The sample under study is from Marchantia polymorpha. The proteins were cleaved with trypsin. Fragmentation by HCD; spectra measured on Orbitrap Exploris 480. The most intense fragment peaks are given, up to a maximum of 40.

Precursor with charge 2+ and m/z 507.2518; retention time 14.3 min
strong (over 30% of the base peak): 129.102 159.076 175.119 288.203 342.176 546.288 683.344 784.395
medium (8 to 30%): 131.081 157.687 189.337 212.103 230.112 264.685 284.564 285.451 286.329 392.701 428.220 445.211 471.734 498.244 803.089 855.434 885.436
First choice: ASATHEEIR 99%
Modified residues: none
Chemical formula: C41H68N14O16
Precursor mass error: -4.7 ppm
Share of listed intensity explained: 78%
Bonds covered: 7 of 8
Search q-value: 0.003
Organism: Marchantia polymorpha
Measured neutral mass: 1012.489 Da
Cleavage: one end was not made by the enzyme
Residues the ladder does not order: none
Peak labels: 131.081 a2 | 159.076 b2 | 175.119 y1 | 212.103 b3-H2O | 230.112 b3 | 288.203 y2 | 342.176 y5++ | 392.701 y6++ | 428.220 y7++ | 471.734 y8++ | 498.244 parent-H2O++ | 546.288 y4 | 683.344 y5 | 784.395 y6 | 855.434 y7